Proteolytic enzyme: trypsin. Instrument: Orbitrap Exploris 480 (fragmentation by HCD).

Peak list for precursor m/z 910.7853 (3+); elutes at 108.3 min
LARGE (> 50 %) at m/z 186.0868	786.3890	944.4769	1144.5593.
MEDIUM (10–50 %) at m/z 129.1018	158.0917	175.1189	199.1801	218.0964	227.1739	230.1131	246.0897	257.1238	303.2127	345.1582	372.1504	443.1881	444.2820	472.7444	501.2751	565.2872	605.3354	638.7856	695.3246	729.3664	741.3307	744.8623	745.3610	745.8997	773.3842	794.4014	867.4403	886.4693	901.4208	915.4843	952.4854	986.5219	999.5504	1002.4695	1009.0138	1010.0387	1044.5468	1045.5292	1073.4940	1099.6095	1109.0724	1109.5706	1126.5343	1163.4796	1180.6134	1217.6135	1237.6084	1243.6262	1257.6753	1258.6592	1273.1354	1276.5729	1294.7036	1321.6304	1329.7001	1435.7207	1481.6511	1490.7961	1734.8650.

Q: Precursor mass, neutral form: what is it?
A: 2729.334 Da, found by subtracting 1.00728 from the m/z and multiplying the difference by 3.

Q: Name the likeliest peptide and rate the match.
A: NAADAAEAIGIGLQAFC[Carbamidomethyl]IPGSVADDRK (very strong, 99%)

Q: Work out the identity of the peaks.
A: 303.2127 y2, 944.4769 y9, 472.7444 y9 2+, 867.4403 y16 2+, 952.4854 y18 2+, 1044.5468 y20 2+, 1109.0724 y21 2+, 1237.6084 y24 2+, 1273.1354 y25 2+, 186.0868 b2, 257.1238 b3, 372.1504 b4, 443.1881 b5, 129.1018 y1-H2O, 773.3842 y7-NH3, 158.0917 a2, 1109.5706 y21 2+ isotope
Another precursor seems to contribute: NMVTGAAQM[Oxidation]DGAIIVVAATDGPMPQTR (3+, m/z 911.12): 175.1189 y1, 246.0897 b2, 345.1582 b3, 501.2751 y4, 729.3664 y6, 786.3890 y7, 901.4208 y8, 1002.4695 y9, 1163.4796 b12